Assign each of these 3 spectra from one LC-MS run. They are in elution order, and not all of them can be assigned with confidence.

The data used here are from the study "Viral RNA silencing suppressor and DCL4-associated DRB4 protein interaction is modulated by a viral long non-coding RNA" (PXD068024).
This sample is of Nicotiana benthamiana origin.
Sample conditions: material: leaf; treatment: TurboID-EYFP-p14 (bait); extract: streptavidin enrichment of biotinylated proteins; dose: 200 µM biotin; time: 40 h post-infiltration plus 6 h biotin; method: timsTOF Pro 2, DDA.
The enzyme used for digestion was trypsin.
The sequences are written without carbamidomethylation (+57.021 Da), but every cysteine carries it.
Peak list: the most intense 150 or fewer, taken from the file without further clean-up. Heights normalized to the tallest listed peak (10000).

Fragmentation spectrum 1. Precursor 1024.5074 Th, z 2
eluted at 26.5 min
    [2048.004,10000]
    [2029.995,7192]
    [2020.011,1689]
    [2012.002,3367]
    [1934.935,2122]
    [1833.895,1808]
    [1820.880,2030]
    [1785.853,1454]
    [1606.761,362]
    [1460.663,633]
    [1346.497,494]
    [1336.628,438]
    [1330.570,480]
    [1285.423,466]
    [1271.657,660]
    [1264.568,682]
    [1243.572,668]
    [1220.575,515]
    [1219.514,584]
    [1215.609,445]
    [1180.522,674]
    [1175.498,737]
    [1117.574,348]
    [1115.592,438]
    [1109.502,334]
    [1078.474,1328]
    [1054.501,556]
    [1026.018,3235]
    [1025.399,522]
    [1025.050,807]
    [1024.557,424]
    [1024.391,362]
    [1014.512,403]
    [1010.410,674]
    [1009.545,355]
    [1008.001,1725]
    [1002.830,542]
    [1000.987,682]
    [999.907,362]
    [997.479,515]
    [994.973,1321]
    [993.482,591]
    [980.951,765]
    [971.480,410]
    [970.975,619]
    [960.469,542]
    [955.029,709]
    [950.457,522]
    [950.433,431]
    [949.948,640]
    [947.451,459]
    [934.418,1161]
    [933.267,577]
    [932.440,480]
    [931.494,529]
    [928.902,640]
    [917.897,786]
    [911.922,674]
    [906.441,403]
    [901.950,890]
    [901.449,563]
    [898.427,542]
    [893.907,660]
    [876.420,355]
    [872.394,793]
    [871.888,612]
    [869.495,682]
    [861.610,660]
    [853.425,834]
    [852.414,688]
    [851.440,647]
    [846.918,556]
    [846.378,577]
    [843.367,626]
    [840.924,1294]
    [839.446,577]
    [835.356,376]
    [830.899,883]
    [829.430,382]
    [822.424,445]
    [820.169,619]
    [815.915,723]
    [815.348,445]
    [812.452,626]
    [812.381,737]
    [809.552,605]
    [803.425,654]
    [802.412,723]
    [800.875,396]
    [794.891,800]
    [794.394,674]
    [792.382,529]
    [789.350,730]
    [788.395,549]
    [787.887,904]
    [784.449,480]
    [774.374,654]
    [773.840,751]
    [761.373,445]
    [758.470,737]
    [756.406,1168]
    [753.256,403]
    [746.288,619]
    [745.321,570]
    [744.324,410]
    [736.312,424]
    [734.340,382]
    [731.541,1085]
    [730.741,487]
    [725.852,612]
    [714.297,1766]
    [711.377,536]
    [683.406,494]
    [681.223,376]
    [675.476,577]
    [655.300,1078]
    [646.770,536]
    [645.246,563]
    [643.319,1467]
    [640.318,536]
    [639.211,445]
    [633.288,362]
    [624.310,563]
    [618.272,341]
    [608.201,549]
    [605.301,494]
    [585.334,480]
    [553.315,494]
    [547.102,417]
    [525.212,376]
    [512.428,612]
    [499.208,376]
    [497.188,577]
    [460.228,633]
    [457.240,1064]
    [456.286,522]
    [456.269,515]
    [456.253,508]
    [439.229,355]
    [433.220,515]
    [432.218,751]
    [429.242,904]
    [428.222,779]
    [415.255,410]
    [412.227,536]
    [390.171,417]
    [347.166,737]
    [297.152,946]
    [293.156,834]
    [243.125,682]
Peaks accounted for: nothing assigned
Proposed sequence: no confident match

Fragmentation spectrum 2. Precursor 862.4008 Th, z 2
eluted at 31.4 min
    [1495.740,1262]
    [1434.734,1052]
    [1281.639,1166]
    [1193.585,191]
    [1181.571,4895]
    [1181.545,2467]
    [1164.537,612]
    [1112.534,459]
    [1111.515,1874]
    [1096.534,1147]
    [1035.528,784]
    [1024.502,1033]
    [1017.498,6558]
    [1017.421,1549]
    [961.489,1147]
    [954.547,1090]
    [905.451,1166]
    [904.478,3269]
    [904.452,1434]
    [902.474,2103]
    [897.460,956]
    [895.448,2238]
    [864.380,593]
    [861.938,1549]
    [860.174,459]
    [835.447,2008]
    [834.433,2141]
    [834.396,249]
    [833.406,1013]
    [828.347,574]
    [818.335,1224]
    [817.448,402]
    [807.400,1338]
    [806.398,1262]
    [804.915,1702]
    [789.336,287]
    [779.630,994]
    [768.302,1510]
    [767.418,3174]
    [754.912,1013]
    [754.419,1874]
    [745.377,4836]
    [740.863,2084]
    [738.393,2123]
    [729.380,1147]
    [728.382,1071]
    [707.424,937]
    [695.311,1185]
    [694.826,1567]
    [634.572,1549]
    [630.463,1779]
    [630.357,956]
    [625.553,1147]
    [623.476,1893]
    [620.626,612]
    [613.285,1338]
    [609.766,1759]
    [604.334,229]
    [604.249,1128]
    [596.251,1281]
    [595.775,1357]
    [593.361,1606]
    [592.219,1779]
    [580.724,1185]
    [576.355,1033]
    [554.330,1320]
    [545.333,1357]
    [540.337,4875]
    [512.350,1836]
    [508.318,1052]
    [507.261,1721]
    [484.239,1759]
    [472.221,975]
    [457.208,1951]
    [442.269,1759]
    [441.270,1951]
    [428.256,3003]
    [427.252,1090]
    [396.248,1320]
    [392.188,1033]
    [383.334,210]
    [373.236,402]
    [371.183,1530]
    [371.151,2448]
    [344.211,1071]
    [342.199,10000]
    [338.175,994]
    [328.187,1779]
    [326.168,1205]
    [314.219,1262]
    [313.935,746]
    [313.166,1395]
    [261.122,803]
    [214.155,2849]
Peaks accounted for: 508.318 = y4, 895.448 = y8, 1024.502 = y9, 1111.515 = y10, 371.151 = b3, 484.239 = b4, 613.285 = b5, 604.334 = y5-H2O, 596.251 = b5-NH3
Proposed sequence: [Acetyl]-AEQLESEESGNLFTK
Assignment confidence: low, 40%
Other contenders: anything else, low, 60%

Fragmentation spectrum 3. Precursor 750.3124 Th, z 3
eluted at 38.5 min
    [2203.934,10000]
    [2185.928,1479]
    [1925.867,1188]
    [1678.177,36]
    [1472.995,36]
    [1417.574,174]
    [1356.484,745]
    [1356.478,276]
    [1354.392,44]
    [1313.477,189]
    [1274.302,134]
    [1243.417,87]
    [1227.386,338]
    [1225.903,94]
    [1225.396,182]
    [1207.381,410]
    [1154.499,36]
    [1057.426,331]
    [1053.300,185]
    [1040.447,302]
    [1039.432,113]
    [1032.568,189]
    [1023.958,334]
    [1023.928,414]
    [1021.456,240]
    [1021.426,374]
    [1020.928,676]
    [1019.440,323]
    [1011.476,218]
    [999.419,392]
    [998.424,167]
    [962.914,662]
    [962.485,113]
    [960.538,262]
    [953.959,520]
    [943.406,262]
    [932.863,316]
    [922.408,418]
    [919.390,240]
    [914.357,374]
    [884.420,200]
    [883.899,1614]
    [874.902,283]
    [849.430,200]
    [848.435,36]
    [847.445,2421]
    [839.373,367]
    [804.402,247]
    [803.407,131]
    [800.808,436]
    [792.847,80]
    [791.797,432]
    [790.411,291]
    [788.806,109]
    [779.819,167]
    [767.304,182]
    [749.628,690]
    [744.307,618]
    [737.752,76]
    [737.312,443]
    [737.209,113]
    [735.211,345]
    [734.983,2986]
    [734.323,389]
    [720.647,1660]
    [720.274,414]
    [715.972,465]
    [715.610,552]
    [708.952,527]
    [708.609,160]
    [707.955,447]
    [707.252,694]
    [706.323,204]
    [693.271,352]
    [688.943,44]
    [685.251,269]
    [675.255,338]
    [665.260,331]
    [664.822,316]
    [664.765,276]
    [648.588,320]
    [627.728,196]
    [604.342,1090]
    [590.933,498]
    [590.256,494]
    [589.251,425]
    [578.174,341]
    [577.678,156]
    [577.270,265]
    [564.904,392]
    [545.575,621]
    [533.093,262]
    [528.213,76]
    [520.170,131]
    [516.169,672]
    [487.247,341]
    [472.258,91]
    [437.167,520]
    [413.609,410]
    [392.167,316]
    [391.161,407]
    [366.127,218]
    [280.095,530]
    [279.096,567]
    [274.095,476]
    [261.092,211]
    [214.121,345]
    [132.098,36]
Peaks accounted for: nothing assigned
Proposed sequence: no reliable match